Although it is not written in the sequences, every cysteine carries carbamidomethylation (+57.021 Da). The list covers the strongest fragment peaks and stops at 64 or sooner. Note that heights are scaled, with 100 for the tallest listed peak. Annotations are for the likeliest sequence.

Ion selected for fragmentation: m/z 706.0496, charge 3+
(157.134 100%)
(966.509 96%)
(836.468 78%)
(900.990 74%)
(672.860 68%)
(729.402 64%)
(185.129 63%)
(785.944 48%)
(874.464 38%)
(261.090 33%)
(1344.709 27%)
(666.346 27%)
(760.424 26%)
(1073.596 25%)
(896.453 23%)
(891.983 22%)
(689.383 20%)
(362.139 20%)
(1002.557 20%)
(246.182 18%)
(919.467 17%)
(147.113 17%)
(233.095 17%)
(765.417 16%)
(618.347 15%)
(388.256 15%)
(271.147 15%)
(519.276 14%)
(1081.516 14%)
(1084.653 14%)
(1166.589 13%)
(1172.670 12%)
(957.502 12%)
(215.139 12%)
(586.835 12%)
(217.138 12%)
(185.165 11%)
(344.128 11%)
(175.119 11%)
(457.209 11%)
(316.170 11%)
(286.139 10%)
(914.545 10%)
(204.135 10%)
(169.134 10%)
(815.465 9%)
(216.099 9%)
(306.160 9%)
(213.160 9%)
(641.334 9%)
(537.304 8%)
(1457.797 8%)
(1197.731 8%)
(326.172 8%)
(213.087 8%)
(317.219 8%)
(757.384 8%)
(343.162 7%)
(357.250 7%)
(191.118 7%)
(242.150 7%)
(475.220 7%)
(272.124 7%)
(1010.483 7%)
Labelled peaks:
147.113 y(1)
246.182 y(2)
317.219 y(3)
388.256 y(4)
618.347 y(6)
689.383 y(7)
760.424 y(8)
874.464 y(9)
1002.557 y(10)
1073.596 y(11)
537.304 y(11)++
1172.670 y(12)
586.835 y(12)++
1344.709 y(14)
672.860 y(14)++
1457.797 y(15)
729.402 y(15)++
785.944 y(16)++
836.468 y(17)++
900.990 y(18)++
966.509 y(19)++
185.129 b(2)
316.170 b(3)
891.983 y(18)-H2O++
957.502 y(19)-H2O++
641.334 b(6)-H2O
157.134 a(2)
215.139 int TL
233.095 int ME-CO
242.150 int AAV
261.090 int ME
272.124 int GDV
286.139 int LGD
343.162 int GDVA
344.128 int MET-H2O
362.139 int MET
475.220 int LMET
ID: ALMETLLGDVAKNAATEAAVK
Match confidence: secure
Modifications: none | Elemental formula: C91H158N24O31S | Share of listed intensity explained: 77% | Bonds covered: 17 of 20 | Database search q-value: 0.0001 | Source protein: Parvulin-like PPIase (F7D13_04555, A0ABX6EHL8) | Residues whose order the peaks leave open: A1-L2, G8-D9, T16-E17

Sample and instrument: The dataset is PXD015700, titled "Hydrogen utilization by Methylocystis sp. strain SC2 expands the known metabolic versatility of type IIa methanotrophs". The sample originates from Methylocystis hydrogenophila. The sample: strain: SC2; material: cells. Digestion: trypsin. Instrument | Q Exactive.